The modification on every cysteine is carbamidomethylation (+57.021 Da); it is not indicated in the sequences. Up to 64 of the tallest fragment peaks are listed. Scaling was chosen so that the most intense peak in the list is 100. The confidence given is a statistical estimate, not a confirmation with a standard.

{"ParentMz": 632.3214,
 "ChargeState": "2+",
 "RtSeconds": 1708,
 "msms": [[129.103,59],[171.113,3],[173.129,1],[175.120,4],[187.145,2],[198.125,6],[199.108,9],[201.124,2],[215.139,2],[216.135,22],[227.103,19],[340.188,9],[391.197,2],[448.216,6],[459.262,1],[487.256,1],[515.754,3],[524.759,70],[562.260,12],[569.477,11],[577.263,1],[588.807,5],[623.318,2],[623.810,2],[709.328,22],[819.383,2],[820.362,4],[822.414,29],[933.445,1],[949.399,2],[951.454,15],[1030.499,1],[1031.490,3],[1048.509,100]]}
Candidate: SKPELFNGSER (99%)
Molecular formula: C54H86N16O19
Matched intensity: 79%
Backbone bonds with an ion: 9 of 10
From protein: POU domain, class 4, transcription factor 3 (POU4F3, Q15319)
Neutral mass: 1262.628 Da
Residues the ladder does not order: S9-E10
Fragment ions: 175.120 = y1+ | 198.125 = b2-H2O+ | 199.108 = b2-NH3+ | 216.135 = b2+ | 227.103 = int PE | 340.188 = int PEL | 391.197 = y3+ | 448.216 = y4+ | 487.256 = int PELF | 515.754 = y9-H2O++ | 524.759 = y9++ | 562.260 = y5+ | 588.807 = y10++ | 623.318 = prec-H2O++ | 623.810 = prec-NH3++ | 709.328 = y6+ | 822.414 = y7+ | 933.445 = y8-H2O+ | 951.454 = y8+ | 1030.499 = y9-H2O+ | 1031.490 = y9-NH3+ | 1048.509 = y9+

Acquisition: Source organism: Homo sapiens. Peptides were fragmented with HCD.